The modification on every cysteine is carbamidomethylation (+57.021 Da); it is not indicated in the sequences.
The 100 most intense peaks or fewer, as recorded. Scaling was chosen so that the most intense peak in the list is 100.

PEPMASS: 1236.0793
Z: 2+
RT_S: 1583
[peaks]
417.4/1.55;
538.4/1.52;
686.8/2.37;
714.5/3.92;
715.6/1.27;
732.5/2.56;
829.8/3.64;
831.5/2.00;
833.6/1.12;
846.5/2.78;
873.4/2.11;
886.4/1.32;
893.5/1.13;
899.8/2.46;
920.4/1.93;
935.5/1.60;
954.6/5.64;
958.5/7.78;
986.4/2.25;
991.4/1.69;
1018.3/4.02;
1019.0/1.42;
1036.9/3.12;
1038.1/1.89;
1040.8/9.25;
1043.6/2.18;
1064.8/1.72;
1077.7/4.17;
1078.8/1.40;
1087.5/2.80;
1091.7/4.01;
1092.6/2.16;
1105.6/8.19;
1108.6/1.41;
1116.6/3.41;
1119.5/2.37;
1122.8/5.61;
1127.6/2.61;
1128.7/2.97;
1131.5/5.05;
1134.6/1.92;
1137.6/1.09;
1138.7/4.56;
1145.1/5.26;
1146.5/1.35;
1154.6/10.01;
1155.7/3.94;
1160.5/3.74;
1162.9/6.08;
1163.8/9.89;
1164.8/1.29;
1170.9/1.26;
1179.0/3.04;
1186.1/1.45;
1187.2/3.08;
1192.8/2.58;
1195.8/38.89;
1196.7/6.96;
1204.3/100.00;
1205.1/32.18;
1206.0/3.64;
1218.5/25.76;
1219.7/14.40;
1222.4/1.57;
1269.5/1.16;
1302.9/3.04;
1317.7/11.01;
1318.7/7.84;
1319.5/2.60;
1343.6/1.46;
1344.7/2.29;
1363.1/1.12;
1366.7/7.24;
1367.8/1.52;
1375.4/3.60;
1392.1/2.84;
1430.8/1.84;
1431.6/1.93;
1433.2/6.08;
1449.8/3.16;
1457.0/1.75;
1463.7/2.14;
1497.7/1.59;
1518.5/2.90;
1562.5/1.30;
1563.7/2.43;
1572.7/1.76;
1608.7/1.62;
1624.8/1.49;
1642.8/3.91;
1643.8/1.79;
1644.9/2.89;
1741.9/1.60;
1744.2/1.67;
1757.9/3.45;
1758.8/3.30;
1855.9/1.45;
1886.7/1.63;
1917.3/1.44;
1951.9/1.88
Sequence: LRFPAEDEFPDLSSHNNHM[+15.9949]AK (90%)
Mods: oxidation on M19; Mass error: +4.2 ppm; Matched intensity: 18%; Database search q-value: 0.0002
Peak assignments: 1317.7: b11+, 1154.6: y10+, 1105.6: b9+, 1318.7: b11+ 13C, 958.5: b8+, 1366.7: y12+, 954.6: y8+, 1077.7: a9+, 1155.7: y10+ 13C, 714.5: b6+, 1642.8: y14+, 1757.9: y15+, 1758.8: y15+ 13C, 1087.5: b9-H2O+, 1643.8: y14+ 13C, 1367.8: y12+ 13C, 1855.9: b16+, 715.6: b6+ 13C

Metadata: Organism of origin: Rattus norvegicus. The sample: strain: Brown Norway; material: retina. Cleavage enzyme: trypsin. Acquisition instrument: LTQ Orbitrap Velos. The fragment scans are low resolution (about ±0.5 m/z).